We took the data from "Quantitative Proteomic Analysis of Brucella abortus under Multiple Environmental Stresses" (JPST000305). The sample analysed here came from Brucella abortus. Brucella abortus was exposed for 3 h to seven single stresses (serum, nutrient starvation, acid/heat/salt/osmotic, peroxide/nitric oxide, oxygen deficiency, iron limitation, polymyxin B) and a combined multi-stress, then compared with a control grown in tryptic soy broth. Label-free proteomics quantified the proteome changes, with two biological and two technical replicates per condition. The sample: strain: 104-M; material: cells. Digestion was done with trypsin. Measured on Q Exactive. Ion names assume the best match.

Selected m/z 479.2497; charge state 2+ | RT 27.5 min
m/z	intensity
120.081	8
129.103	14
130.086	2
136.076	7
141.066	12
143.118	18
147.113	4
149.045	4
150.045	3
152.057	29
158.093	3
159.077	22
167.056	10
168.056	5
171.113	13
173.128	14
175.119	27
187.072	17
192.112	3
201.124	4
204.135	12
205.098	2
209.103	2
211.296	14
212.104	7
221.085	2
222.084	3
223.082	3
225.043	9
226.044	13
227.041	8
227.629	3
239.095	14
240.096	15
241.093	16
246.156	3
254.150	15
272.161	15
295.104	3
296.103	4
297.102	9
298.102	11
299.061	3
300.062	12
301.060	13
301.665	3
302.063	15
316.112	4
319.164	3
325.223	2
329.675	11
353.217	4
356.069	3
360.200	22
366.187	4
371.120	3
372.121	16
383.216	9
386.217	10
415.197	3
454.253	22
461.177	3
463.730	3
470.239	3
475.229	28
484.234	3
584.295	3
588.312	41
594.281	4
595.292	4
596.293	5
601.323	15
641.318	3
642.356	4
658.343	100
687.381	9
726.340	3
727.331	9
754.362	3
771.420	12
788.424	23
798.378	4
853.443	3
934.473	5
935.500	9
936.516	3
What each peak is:
- imm. F, 120.081
- y1-NH3, 158.093
- a2, 159.077
- y1, 175.119
- b2, 187.072
- y4++, 227.629
- y2, 246.156
- a3, 272.161
- y6++, 329.675
- y3-NH3, 366.187
- y3, 383.216
- y7++, 386.217
- y4, 454.253
- precursor-H2O++, 470.239
- y5-NH3, 584.295
- y5, 601.323
- y6-NH3, 641.318
- y6, 658.343
- y7, 771.420
Sequence: DAIGFAHAR (almost certain, 99%)
PTMs: none
Monoisotopic mass: 956.4828 Da
Error: +2.1 ppm
Share of listed intensity explained: 34%
Backbone bonds with an ion: 7 of 8
Organism: Brucella abortus
Precursor neutral mass: 956.485 Da
Order not fixed by the main ion series: D1-A2